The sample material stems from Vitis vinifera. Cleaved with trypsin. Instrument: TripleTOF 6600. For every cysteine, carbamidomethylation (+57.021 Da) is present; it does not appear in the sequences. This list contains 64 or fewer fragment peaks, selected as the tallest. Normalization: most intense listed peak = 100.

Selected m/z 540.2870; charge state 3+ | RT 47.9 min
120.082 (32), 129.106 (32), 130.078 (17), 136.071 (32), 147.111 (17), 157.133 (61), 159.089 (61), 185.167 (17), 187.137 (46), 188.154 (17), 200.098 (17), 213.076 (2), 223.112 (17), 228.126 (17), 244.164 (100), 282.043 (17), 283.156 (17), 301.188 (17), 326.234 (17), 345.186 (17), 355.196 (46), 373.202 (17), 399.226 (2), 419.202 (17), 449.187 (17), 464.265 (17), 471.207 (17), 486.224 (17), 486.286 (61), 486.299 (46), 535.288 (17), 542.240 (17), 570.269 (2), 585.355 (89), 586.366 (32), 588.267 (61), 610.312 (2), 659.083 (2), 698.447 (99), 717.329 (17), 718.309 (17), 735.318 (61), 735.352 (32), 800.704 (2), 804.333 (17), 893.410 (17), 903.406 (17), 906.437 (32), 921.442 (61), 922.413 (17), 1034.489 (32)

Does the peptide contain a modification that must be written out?
Modifications to report: none.

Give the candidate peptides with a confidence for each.
SKEQDFWLVIEPK (prob. 0.99)

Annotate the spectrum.
120.082 imm F | 147.111 y1 | 159.089 imm W | 244.164 y2 | 345.186 b3 | 355.196 y3-H2O | 373.202 y3 | 486.286 y4 | 570.269 b5-H2O | 585.355 y5 | 586.366 y5 M+1 | 588.267 b5 | 698.447 y6 | 717.329 b6-H2O | 718.309 b6-NH3 | 735.318 b6 | 893.410 a7 | 903.406 b7-H2O | 921.442 b7 | 1034.489 b8

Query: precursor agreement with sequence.
That is an error of -0.7 ppm, since the calculated m/z is 540.2874.

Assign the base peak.
The m/z 244.164 peak is y2, meaning the last 2 residues (PK), charge 1+.